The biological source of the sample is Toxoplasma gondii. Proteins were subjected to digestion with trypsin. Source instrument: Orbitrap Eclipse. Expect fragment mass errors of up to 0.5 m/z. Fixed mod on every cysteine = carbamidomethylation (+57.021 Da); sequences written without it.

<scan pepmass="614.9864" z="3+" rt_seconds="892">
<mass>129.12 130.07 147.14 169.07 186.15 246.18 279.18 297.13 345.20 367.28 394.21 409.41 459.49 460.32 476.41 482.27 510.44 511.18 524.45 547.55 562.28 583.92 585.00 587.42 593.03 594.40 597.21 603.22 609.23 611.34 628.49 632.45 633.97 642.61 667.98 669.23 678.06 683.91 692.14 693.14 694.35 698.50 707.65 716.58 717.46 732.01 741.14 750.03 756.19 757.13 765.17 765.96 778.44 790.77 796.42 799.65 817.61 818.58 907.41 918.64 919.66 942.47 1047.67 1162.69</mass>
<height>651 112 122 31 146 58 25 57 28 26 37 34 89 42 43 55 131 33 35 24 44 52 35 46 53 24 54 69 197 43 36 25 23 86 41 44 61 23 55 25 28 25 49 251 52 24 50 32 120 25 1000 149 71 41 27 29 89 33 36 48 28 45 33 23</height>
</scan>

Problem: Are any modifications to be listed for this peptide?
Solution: The answer is no.

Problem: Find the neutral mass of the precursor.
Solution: 1841.937 Da = 3 × (m/z − 1.00728).

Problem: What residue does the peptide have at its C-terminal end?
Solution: It is lysine (K).

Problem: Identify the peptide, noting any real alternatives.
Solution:
- EGKPPATDETTEKNVVK - confident

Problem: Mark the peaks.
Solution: 129.12: y1-H2O | 147.14: y1 | 246.18: y2 | 459.49: y4 | 510.44: y14+++ | 524.45: y9++ | 587.42: y5 | 609.23: precursor-H2O+++ | 632.45: y11++ | 667.98: y12++ | 698.50: y6-H2O | 716.58: y6 or y13++ | 750.03: b14++ | 756.19: y14-H2O++ | 765.17: y14++ | 796.42: b8 | 817.61: y7 | 818.58: y7 M+1 | 918.64: y8 | 919.66: y8 M+1 | 1047.67: y9 | 1162.69: y10

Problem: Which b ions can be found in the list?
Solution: b8 and b14.

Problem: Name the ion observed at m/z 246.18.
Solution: You are looking at y2 at m/z 246.18, which corresponds to the last 2 residues (VK), charge 1+.

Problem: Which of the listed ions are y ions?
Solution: y1, y2, y4, y5, y7, y8, y9, y10, y11, y12 and y14.